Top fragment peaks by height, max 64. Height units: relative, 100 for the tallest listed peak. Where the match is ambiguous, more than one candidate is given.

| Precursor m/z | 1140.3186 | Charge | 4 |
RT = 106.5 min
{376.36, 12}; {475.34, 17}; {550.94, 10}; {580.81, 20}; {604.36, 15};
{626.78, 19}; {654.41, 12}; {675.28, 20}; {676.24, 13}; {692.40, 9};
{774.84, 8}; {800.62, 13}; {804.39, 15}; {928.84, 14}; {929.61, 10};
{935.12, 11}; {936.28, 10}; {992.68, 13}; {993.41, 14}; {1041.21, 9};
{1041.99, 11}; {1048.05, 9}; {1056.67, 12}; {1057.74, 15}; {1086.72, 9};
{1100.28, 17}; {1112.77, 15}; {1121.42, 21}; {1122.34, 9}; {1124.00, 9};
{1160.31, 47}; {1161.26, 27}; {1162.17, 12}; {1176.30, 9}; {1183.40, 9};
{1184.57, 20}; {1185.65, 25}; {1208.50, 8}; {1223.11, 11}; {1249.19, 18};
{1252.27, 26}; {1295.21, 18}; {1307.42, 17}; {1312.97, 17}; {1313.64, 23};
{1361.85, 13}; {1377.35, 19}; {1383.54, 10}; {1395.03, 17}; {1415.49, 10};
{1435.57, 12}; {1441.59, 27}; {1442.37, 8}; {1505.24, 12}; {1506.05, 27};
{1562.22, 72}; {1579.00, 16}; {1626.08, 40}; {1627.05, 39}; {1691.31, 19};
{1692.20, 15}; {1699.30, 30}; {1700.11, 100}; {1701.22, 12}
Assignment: (tmt)-TQHEEFVTSLAQQQQQQQQQQQQLQM(ox)PQMEAEVK(tmt) selected as M+1
Confidence in the match: about even
Alternatives: (tmt)-TQHEEFVTSLAQQQ(deam)QQQQQQQQQLQM(ox)PQMEAEVK(tmt) - less likely; (tmt)-TQHEEFVTSLAQQQQ(deam)QQQQQQQQLQM(ox)PQMEAEVK(tmt) - less likely; (tmt)-TQHEEFVTSLAQQ(deam)QQQQQQQQQQLQM(ox)PQMEAEVK(tmt) - less likely
Precursor neutral mass: 4557.245 Da (M+1 peak)
Annotation (best match): y2 475.34, b7^2 550.94, y8^2 580.81, y3 604.36, y9^2 654.41, y4 675.28, y11^2 774.84, y5 804.39, b14^2 928.84, y6 935.12, b7 1100.28, b17^2 1121.42, y8 1160.31, y8 isotope 1161.26, b8-H2O 1183.40, y18^2 1223.11, b19^2 1249.19, y9 1307.42, b20^2 1312.97, b21^2 1377.35, b10-H2O 1383.54, y21^2 1415.49, y10 1435.57, b22^2 1441.59, b23^2 1505.24, b24^2 1562.22, y24^2 1579.00, b25^2 1626.08, b26^2 1699.30

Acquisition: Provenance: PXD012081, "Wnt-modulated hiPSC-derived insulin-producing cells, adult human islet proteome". The origin of the sample is Homo sapiens. Experimental condition: run type: fraction series; material: hiPSC-derived pancreatic endocrine cells and adult pancreatic islets (mixed in TMT pool); extract: basic pH reversed-phase peptide fraction. Protein cleavage by trypsin. Instrument and fragmentation method: Orbitrap Fusion, CID. The fragment scans are low resolution (about ±0.5 m/z).